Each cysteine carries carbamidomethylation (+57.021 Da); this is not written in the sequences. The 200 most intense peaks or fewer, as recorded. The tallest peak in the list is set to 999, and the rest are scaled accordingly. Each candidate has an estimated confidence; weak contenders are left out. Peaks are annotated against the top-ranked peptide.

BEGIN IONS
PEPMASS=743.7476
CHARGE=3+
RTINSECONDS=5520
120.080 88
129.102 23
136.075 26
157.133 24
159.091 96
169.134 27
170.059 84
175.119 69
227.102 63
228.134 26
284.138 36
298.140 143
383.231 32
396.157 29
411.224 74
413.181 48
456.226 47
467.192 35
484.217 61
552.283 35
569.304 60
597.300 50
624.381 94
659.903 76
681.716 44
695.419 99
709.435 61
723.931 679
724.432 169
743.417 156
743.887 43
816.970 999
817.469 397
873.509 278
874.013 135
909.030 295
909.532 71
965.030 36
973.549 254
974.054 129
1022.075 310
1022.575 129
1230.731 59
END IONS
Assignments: {"175.119": "y1 +R", "709.435": "y7", "624.381": "y12++", "659.903": "y13++ +A", "695.419": "y14++ +A", "723.931": "y15++ +G", "816.970": "y16++ +W", "873.509": "y17++ +I", "909.030": "y18++ +A", "973.549": "y19++ +E", "1022.075": "y20++ +P", "681.716": "y20+++", "284.138": "b2 +WP", "413.181": "b3 +E", "484.217": "b4 +A", "597.300": "b5 +I", "1230.731": "y12-NH3", "965.030": "y19-NH3++", "456.226": "a4", "569.304": "a5", "227.102": "internal-PE", "228.134": "internal-GAV", "298.140": "internal-PEA", "411.224": "internal-PEAI", "159.091": "immonium W", "724.432": "y15++ iso1", "817.469": "y16++ iso1", "874.013": "y17++ iso1", "909.532": "y18++ iso1", "974.054": "y19++ iso1", "1022.575": "y20++ iso1"}
Best candidate: WPEAIWGAAPVSVRPPGAVLR [99%]
Modifications: none
Theoretical neutral mass: 2228.2218 Da
Mass error: -0.4 ppm
Explained intensity: 89%
Bonds covered: 11 of 20
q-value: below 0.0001
Protein: Gpi16 subunit, GPI transamidase component protein (TGME49_308000, S8EMW6)
Location: 158-178

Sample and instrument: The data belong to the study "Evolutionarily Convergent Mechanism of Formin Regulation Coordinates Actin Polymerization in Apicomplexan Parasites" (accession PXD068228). The sample was prepared from Toxoplasma gondii ME49. Recorded for this sample: strain: ME49; extract: in-gel tryptic digest. Protein cleavage by trypsin. Instrument of acquisition: Orbitrap Eclipse.